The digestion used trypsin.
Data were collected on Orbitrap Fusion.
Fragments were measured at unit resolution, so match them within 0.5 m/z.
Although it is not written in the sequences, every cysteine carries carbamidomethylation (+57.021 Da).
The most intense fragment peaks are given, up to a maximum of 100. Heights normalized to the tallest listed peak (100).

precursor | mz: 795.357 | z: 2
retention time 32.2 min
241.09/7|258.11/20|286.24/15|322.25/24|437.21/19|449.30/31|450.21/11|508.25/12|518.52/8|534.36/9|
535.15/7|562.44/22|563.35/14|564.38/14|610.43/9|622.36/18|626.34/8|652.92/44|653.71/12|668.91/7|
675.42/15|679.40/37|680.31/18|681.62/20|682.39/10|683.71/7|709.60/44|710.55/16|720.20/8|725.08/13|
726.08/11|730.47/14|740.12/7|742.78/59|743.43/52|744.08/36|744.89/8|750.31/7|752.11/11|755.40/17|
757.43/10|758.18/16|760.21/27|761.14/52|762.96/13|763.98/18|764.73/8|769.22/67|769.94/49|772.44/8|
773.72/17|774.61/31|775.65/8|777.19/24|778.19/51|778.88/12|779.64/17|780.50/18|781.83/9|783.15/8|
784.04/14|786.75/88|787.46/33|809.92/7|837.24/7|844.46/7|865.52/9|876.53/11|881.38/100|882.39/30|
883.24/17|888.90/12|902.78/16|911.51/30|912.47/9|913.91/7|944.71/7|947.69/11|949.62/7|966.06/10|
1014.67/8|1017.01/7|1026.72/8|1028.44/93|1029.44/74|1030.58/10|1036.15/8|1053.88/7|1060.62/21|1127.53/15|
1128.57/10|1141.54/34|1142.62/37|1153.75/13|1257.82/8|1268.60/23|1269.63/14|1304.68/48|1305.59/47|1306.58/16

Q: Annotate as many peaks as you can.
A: b2 = 286.24 | y2 = 322.25 | y3 = 437.21 | b3 = 449.30 | b3 13C = 450.21 | y4 = 508.25 | a4 = 534.36 | b4 = 562.44 | y5 = 622.36 | y11^2 = 652.92 | y6 = 679.40 | y6 13C = 680.31 | b5 = 709.60 | b5 13C = 710.55 | precursor-H2O^2 = 786.75 | y8 = 881.38 | y8 13C = 882.39 | b7 = 911.51 | b7 13C = 912.47 | y9 = 1028.44 | y9 13C = 1029.44 | y10 = 1141.54 | b11 = 1268.60 | b11 13C = 1269.63 | y11 = 1304.68 | y11 13C = 1305.59

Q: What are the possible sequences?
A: WVYLFSDGNADM[Oxidation]R
Match confidence: 99%
Alternatives: n/a

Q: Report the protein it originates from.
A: Pyruvate, phosphate dikinase (ppdK, A0ABT5UJH0), residues 5 to 17; it is shared, with other genes numbering 1.

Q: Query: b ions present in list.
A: b2, b3, b4, b5, b7 and b11.